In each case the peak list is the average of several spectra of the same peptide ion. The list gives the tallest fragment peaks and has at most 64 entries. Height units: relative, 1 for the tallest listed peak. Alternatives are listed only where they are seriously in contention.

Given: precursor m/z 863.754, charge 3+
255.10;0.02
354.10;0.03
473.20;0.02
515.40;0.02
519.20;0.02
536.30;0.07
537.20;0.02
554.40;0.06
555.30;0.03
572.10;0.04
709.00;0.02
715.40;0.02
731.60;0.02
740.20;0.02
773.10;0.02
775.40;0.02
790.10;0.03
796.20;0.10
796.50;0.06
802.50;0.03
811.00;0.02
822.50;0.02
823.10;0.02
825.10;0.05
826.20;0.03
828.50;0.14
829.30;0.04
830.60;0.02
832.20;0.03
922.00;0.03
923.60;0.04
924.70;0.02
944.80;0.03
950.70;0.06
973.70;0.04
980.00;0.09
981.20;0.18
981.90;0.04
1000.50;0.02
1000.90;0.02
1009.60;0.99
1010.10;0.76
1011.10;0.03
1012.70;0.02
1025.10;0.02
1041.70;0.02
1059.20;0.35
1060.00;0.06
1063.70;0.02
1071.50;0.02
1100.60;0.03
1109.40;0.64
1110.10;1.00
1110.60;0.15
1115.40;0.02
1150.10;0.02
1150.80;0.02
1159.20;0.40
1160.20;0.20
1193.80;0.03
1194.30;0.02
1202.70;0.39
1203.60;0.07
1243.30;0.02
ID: NASVTVGDDWQLLDEVEFSHLSK [0.90]
Modified residues: none
Chemical formula: C114H173N29O40
Species: Schizosaccharomyces pombe
Matched peaks: 354.10 (b4-H2O), 473.20 (b5), 709.00 (y12²⁺), 796.20 (y21-H2O³⁺), 822.50 (b15²⁺), 923.60 (y15²⁺), 981.20 (y16²⁺), 1009.60 (y17²⁺), 1059.20 (y18²⁺), 1109.40 (y19²⁺), 1159.20 (y20²⁺), 1202.70 (y21²⁺)

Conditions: The biological material was derived from Schizosaccharomyces pombe. The peptide ions were fragmented by CID. Fragments were measured at unit resolution, so match them within 0.5 m/z.